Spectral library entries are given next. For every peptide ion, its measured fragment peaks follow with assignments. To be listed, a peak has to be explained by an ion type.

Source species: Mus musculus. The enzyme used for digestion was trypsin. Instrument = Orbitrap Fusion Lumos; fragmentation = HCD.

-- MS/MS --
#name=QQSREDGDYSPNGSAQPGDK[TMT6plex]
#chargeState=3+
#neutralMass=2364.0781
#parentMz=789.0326
# m/z (Th),Relative,ion
136.076,3,Imm-Y
212.103,7,PN internal
230.170,9,intact tag
269.123,4,PNG internal
323.192,13,y4++
348.155,3,YSP internal
356.156,6,SPNG internal
376.276,27,y1
378.217,4,y5-H2O++
491.303,6,y2
548.324,17,y3
645.377,100,y4
726.319,4,b6-H2O
727.303,5,b6-NH3
744.326,11,b6
756.409,13,y5-NH3
773.436,7,y5
844.472,9,y6
898.367,11,b8-H2O
899.350,13,b8-NH3
916.374,22,b8
1062.416,4,b9-NH3
1079.439,11,b9
1138.473,13,a10
1148.459,16,b10-H2O
1149.446,17,b10-NH3
1166.470,28,b10
Confidence in the match: very high